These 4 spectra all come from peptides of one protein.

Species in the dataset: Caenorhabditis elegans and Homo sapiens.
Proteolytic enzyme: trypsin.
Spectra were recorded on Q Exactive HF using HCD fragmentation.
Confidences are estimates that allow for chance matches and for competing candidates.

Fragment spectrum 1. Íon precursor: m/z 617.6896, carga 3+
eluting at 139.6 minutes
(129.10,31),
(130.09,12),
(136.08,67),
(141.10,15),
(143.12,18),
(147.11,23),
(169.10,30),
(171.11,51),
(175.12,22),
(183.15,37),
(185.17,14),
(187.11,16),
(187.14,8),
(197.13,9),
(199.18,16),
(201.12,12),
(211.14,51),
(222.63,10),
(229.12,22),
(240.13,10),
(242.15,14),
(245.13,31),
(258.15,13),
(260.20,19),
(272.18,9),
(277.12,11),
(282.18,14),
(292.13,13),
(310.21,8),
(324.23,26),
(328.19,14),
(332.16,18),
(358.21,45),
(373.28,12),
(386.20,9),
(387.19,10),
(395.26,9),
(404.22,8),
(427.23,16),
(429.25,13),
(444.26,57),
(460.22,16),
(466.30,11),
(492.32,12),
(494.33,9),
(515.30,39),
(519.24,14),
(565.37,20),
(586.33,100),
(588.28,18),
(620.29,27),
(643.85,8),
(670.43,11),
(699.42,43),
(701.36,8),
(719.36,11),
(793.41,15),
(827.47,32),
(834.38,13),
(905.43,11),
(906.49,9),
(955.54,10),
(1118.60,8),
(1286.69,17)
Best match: VAAPLLPAYQQLAAPATR
Assignment confidence: very high, 99%
Ion assignments:
136.08	imm(Y)
141.10	int AP-CO
143.12	a2
169.10	int AP
171.11	b2
175.12	y1
183.15	int PL-CO
211.14	int PL
222.63	y4^2
240.13	int AAP
242.15	b3
282.18	int APL
292.13	int YQ
324.23	int PLL
332.16	int PAY
427.23	y4-NH3
444.26	y4
460.22	int PAYQ
492.32	int PLLPA
515.30	y5
565.37	b6
586.33	y6
588.28	int PAYQQ
643.85	y12^2
699.42	y7
701.36	int PAYQQL
827.47	y8
955.54	y9
1118.60	y10
1286.69	y12

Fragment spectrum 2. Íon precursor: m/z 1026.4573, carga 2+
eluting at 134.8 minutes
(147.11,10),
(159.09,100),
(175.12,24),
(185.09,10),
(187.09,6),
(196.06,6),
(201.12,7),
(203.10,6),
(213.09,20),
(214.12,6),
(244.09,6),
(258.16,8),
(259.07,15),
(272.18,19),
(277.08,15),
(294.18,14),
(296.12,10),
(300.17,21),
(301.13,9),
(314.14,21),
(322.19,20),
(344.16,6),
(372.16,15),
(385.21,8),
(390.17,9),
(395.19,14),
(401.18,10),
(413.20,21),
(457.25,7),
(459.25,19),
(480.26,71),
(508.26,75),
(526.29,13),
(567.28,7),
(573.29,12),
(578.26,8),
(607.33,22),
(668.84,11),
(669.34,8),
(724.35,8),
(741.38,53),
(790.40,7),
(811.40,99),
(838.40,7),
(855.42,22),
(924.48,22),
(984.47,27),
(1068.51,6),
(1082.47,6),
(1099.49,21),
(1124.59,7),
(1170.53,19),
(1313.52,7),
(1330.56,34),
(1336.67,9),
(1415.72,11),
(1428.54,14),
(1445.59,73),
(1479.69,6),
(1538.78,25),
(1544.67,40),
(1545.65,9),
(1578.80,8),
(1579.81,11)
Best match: (-17.03)-QPLWVDC(+57.02)ADENPANHFR
Assignment confidence: very high, 99%
Ion assignments:
159.09	imm(W)
175.12	y1
244.09	int EN
272.18	int LW-CO
294.18	a3
300.17	int LW
322.19	y2
401.18	int WVD
459.25	y3
480.26	a4
508.26	b4
573.29	y4
607.33	b5
724.35	y6-NH3
741.38	y6
838.40	y7-NH3
855.42	y7
984.47	y8
1082.47	y9-NH3
1099.49	y9
1170.53	y10
1330.56	y11
1445.59	y12
1544.67	y13

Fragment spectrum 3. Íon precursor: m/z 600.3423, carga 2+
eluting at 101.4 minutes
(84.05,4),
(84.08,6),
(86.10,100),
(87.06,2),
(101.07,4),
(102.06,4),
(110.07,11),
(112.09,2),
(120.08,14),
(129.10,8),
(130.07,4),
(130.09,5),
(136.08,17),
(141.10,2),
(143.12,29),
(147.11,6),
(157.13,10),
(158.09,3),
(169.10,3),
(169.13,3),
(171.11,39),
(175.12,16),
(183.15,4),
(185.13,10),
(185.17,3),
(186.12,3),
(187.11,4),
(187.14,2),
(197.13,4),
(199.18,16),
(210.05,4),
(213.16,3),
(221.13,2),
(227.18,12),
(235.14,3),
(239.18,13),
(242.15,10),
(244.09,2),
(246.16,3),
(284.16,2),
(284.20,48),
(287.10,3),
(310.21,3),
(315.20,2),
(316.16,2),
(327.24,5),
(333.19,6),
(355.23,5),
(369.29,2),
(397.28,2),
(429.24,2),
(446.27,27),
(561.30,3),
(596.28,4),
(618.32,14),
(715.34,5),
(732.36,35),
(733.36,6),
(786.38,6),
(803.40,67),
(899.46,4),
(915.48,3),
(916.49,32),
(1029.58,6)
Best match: GLLLANGDLSAR
Assignment confidence: very high, 99%
Ion assignments:
86.10	imm(L/I)
87.06	imm(N)
112.09	imm(R-NH3)
143.12	a2
157.13	int LA-CO
158.09	y1-NH3
171.11	b2
175.12	y1
185.13	int LA
199.18	int LL-CO
227.18	int LL
246.16	y2
284.20	b3
287.10	int NGD
316.16	y3-NH3
333.19	y3
369.29	a4
397.28	b4
429.24	y4-NH3
446.27	y4
561.30	y5
618.32	y6
715.34	y7-NH3
732.36	y7
786.38	y8-NH3
803.40	y8
899.46	y9-NH3
916.49	y9

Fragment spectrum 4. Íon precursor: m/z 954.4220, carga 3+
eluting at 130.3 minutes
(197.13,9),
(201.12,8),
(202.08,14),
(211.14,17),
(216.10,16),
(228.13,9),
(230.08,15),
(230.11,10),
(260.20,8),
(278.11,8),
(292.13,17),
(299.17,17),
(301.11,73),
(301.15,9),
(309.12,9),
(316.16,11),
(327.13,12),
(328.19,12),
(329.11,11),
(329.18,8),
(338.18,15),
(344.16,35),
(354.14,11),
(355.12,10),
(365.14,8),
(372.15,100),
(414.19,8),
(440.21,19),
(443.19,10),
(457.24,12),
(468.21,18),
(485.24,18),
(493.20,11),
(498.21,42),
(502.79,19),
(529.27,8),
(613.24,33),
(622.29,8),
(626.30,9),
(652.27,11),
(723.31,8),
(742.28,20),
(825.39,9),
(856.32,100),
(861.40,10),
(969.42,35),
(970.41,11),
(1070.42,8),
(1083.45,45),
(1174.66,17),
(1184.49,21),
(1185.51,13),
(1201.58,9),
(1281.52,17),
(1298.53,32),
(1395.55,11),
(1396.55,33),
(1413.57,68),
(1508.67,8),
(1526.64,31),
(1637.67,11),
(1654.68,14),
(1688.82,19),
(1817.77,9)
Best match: ADNAIATWSNYQIDNTNINEDC(+57.02)YR
Assignment confidence: very high, 99%
Ion assignments:
202.08	int SN
216.10	int NT
228.13	int NI
230.08	int DN
278.11	int NY
292.13	int YQ
299.17	int NAI
301.11	b3
329.18	int TNI
338.18	y2
344.16	a4
354.14	b4-H2O
355.12	b4-NH3
365.14	int SNY
372.15	b4
457.24	a5
468.21	b5-NH3
485.24	b5
493.20	int SNYQ
498.21	y3
613.24	y4
742.28	y5
825.39	b8-H2O
856.32	y6
969.42	y7
1083.45	y8
1184.49	y9
1281.52	y10-NH3
1298.53	y10
1395.55	y11-H2O
1396.55	y11-NH3
1413.57	y11
1526.64	y12
1637.67	y13-NH3
1817.77	y14

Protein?
Carboxypeptidase (CELE_Y16B4A.2, K8ESM2, Caenorhabditis elegans).